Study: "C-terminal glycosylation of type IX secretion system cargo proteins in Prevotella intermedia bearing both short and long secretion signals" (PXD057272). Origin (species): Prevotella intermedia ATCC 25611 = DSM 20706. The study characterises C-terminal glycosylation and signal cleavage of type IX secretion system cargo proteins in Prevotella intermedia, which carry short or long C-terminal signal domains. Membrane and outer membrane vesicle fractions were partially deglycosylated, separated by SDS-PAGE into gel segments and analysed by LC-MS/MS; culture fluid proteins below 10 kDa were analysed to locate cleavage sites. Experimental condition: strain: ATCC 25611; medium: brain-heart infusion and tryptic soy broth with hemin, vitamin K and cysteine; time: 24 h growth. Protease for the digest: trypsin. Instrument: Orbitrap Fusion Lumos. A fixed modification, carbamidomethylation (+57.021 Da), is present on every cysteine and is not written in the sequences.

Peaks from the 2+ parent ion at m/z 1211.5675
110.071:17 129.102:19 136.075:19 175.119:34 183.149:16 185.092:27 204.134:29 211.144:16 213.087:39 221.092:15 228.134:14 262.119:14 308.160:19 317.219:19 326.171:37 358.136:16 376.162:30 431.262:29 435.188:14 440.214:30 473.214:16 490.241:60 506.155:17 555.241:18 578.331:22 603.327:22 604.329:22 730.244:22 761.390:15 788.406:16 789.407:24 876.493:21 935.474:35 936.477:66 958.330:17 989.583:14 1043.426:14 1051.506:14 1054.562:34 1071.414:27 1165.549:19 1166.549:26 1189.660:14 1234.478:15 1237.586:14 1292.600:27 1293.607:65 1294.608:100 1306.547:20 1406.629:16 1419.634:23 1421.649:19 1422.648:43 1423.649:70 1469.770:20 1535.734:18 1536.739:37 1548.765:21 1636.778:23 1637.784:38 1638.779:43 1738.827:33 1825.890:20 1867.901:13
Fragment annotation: y2 +GK 204.134 | y3 +I 317.219 | y5 +NF 578.331 | y12 1423.649 | y13 +L 1536.739 | y14 +T 1637.784 | y15 +T 1738.827 | b2 +(pyro)-QT 213.087 | b3 +L 326.171 | y1-H2O 129.102 | y12-NH3 1406.629 | b3-H2O 308.160 | a2 185.092 | y14 13C 1638.779
Putative peptide: (pyro)-QTLTEQTTLVEEETEENFIGK (confidence 90%)
Modified residues: cyclisation to pyroglutamate on the N-terminus
Theoretical neutral mass: 2421.1435 Da
Intensity explained: 27%
Cleavages seen: 9 of 20
Precursor neutral mass: 2421.120 Da